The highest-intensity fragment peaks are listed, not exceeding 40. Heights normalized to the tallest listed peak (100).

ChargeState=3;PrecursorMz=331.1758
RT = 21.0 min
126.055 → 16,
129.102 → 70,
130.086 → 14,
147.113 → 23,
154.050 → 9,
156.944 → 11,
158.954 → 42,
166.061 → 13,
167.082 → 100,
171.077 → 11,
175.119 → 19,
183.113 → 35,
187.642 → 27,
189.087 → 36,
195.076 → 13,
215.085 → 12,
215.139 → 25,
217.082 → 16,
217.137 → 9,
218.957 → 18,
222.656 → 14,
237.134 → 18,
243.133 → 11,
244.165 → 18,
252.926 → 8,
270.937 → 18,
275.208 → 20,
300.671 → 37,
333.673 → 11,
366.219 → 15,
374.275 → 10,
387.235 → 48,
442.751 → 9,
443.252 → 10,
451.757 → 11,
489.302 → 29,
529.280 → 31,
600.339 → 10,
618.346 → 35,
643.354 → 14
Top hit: EMLEDVKK (confident)
Modifications: none; Calculated mass: 990.5056 Da; Precursor mass error: -0.0 ppm; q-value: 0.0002
Explained peaks:
ion	m/z
y1-H2O	129.10
y5-H2O²⁺	300.67
y5	618.35
y4	489.30
y3²⁺	187.64
y1	147.11
y2	275.21
y6²⁺	366.22
y1-NH3	130.09
y3	374.28
y5-H2O	600.34

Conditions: Recorded for this sample: organism: Metallosphaera javensis and Candidatus Micrarchaeota ARM-1; material: whole cells; treatment: co-culture with symbiont ARM-1. The peptides result from digestion with trypsin. Fragmentation by HCD; spectra measured on Orbitrap Exploris 480.